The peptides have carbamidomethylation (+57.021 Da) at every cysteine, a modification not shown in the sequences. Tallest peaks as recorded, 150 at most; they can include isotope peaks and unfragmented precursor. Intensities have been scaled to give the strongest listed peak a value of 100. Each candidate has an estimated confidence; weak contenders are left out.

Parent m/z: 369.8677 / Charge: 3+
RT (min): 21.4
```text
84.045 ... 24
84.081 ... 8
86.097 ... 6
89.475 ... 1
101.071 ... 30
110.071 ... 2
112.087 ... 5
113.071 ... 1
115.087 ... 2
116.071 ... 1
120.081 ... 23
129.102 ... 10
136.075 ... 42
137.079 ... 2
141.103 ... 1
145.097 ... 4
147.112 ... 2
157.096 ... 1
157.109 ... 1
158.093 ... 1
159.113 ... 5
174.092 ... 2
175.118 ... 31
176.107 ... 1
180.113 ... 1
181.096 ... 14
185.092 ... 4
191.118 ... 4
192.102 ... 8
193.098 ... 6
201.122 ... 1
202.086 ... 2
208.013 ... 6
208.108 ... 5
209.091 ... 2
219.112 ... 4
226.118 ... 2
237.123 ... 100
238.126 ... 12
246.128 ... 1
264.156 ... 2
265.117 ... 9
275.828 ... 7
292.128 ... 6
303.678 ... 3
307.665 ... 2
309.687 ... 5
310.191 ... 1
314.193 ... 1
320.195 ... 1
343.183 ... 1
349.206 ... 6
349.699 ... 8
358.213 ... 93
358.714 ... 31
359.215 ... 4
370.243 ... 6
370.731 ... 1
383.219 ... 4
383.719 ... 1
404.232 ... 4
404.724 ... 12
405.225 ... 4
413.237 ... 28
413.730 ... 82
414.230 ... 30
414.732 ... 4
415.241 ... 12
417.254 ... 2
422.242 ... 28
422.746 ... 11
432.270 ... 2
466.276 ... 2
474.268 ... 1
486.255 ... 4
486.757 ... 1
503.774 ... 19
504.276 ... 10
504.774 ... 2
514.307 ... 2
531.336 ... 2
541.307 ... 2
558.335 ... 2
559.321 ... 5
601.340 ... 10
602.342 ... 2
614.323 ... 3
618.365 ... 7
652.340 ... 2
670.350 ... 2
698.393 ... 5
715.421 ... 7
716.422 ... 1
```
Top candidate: TYQPSVTRR
Probability: 99%
PTMs: none | Molecular formula: C47H78N16O15 | Calculated mass: 1106.5833 Da | Error: -1.8 ppm | From protein: Large ribosomal subunit protein bL34 (rpmH, A0A081V8F3) | Neutral mass: 1106.581 Da
Peak annotations: 84.045 imm Q-NH3; 101.071 imm Q; 112.087 imm R-NH3; 136.075 imm Y; 137.079 imm Y 13C; 157.096 PS-CO internal; 157.109 y1-H2O; 158.093 y1-NH3; 175.118 y1; 185.092 PS internal; 201.122 VT internal; 226.118 QP internal; 237.123 a2; 238.126 a2 13C; 265.117 b2; 292.128 YQ internal; 309.687 y5^2; 310.191 y5^2 13C; 314.193 y2-NH3; 349.206 y6-H2O^2; 349.699 y6-NH3^2; 358.213 y6^2; 358.714 y6^2 13C; 359.215 y6^2 13C2; 413.237 y7-H2O^2; 413.730 y7-NH3^2; 414.230 y7-NH3^2 13C; 414.732 y7-NH3^2 13C2; 415.241 y3-NH3; 422.242 y7^2; 422.746 y7^2 13C; 432.270 y3; 503.774 y8^2; 504.276 y8^2 13C; 504.774 y8^2 13C2; 514.307 y4-NH3; 531.336 y4; 541.307 PSVTR internal; 601.340 y5-NH3; 602.342 y5-NH3 13C; 618.365 y5; 698.393 y6-NH3; 715.421 y6; 716.422 y6 13C

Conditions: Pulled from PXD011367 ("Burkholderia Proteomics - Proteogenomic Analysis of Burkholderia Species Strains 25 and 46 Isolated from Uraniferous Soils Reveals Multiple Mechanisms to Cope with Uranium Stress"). Sample from Burkholderia sp. H5.7(2011). Two Burkholderia strains isolated from uranium-contaminated soil were grown in microcosms with or without uranyl nitrate to study how they cope with uranium stress. Cell proteomes from treated and untreated cultures at day 1, the time of maximum uranium depletion, were compared by label-free shotgun proteomics alongside genome sequencing. Recorded for this sample: strain: SRS-46; genome: SAMN08567954; material: cells; treatment: untreated (no uranium); dose: 0 µM uranium; time: 1 day; medium: 4 M medium with 0.04% yeast extract. Proteins were subjected to digestion with trypsin. Data were collected on Q Exactive.